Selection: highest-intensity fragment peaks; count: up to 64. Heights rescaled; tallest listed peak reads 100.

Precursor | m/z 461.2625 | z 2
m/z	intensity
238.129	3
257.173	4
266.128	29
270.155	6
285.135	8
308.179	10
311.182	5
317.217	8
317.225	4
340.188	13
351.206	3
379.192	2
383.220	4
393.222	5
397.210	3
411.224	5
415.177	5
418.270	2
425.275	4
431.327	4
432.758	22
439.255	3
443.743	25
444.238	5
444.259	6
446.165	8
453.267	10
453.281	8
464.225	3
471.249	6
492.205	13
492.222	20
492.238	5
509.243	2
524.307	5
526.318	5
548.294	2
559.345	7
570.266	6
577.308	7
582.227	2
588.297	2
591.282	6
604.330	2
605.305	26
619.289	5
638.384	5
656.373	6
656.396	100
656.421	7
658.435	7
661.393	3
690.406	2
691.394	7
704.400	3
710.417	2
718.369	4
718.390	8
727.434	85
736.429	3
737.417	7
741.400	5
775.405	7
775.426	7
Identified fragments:
| m/z | ion |
|---|---|
| 317.22 | y3 |
| 559.35 | y5 |
| 656.40 | y6 |
| 727.43 | y7 |
| 432.76 | y8^2 |
| 266.13 | b3 |
| 492.22 | b5 |
| 605.31 | b6 |
| 718.39 | b7 |
| 775.41 | b8 |
| 638.38 | y6-18 |
| 710.42 | y7-17 |
| 238.13 | a3 |
| 464.23 | a5 |
| 577.31 | a6 |
| 340.19 | internal-PEI |
| 411.22 | internal-APEI |
ID: GHAPEILGK
Certainty: almost certain, 99%
Molecular formula: C41H68N12O12
Calculated monoisotopic mass: 920.5080 Da
Precursor mass error: +2.7 ppm
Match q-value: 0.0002
Observed mass: 920.510 Da
Residues whose order the peaks leave open: none

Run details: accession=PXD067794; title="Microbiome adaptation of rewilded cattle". Species of origin: Bos taurus. Digestion: trypsin. The experiment used timsTOF Pro as its mass spectrometer.